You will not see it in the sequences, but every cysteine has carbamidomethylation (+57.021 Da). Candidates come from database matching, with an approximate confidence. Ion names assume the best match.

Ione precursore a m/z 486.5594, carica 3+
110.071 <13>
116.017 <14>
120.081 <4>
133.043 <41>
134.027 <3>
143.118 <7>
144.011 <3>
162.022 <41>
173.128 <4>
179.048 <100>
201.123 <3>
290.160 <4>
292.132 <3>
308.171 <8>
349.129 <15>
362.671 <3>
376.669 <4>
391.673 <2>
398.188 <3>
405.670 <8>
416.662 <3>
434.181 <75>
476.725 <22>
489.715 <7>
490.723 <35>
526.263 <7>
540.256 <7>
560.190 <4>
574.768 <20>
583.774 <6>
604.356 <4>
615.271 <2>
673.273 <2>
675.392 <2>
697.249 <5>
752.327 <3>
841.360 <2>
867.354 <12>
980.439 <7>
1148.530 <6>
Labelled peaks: 110.071 = imm. H | 120.081 = imm. F | 133.043 = imm. C(cam) | 143.118 = a2 | 173.128 = internal-SL-CO | 179.048 = y1 | 201.123 = internal-SL | 290.160 = b3-H2O | 292.132 = y2 | 308.171 = b3 | 376.669 = b6++ | 434.181 = b7++ | 490.723 = b8++ | 540.256 = b9++ | 560.190 = internal-FCHD | 574.768 = b10-H2O++ | 583.774 = b10++ | 615.271 = b5 | 752.327 = b6 | 867.354 = b7 | 980.439 = b8 | 1148.530 = b10-H2O
Top candidate: GIHFCHDLVSLC
Confidence in the match: secure, 99%
Precursor mass error: -1.9 ppm | Share of listed intensity explained: 71% | Bonds covered: 8 of 11 | Protein: Glutaminase kidney isoform, mitochondrial (GLS, O94925) | Residues: 514-525 | Organism: Homo sapiens | Measured neutral mass: 1456.656 Da

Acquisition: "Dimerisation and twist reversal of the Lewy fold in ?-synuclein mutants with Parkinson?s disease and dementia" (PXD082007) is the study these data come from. Sampled organism(s): Homo sapiens. Conditions of this sample: material: brain; extract: sarkosyl-insoluble fraction; method: label-free LC-MS/MS, Q Exactive Plus. The digest was prepared with trypsin. The fragmentation method was HCD.